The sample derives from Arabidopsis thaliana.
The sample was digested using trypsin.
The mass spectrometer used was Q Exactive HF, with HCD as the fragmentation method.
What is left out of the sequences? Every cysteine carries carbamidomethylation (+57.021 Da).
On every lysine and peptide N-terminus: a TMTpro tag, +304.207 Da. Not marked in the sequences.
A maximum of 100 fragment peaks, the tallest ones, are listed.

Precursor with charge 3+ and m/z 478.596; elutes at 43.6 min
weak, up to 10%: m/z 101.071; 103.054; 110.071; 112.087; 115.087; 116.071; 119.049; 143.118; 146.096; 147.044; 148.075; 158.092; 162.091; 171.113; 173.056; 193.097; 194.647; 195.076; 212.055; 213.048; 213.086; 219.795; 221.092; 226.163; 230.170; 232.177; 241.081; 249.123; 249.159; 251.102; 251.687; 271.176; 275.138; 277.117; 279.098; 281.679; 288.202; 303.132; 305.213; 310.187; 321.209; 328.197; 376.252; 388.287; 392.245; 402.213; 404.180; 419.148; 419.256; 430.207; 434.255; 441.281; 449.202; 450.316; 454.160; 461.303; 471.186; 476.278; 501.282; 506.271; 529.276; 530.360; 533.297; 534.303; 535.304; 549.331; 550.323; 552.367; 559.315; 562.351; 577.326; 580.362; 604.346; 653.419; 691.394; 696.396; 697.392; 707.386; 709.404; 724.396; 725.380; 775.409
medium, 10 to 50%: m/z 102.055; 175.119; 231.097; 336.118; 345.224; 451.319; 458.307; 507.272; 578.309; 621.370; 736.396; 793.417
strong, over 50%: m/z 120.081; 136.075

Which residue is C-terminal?
The residue is lysine (K).

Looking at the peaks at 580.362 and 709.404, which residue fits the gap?
The match is glutamate (E): gap 129.042, residue mass 129.043.

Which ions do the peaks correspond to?
| m/z | ion |
|---|---|
| 102.055 | E immonium |
| 120.081 | F immonium |
| 226.163 | y1++ |
| 281.679 | y2-H2O++ |
| 305.213 | tag ion |
| 392.245 | b1 |
| 451.319 | y1 |
| 507.272 | b2 |
| 562.351 | y2-H2O |
| 578.309 | b3 |
| 580.362 | y2 |
| 691.394 | y3-H2O |
| 709.404 | y3 |
| 725.380 | b4 |

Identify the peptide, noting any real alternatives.
SDAFEEK [fairly confident, 95%]

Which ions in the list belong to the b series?
b1, b2, b3 and b4.

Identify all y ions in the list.
y1, y2 and y3.